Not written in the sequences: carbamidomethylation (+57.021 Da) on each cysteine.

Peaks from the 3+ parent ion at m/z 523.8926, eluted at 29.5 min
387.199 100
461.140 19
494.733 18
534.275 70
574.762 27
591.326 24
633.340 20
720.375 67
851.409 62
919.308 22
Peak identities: 387.20: y3, 494.73: y8++, 534.28: y4, 574.76: y9++, 633.34: y5, 720.38: y6, 851.41: y7, 919.31: b8-H2O
Candidate: GSNYCHMSVFPDR 99%
Modified residues: only the fixed ones | Molecular formula: C66H96N20O21S2 | Theoretical neutral mass: 1568.6500 Da | Mass error: +3.8 ppm | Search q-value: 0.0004

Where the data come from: The sample derives from Arabidopsis thaliana. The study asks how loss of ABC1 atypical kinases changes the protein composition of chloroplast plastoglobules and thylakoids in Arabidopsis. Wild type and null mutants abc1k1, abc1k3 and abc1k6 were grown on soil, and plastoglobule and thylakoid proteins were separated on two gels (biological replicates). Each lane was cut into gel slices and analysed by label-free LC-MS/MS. Recorded for this sample: strain: Col-0; time: 2.5 weeks growth; medium: soil, 16 hour photoperiod. Cleavage enzyme: trypsin. These spectra were measured on Q Exactive.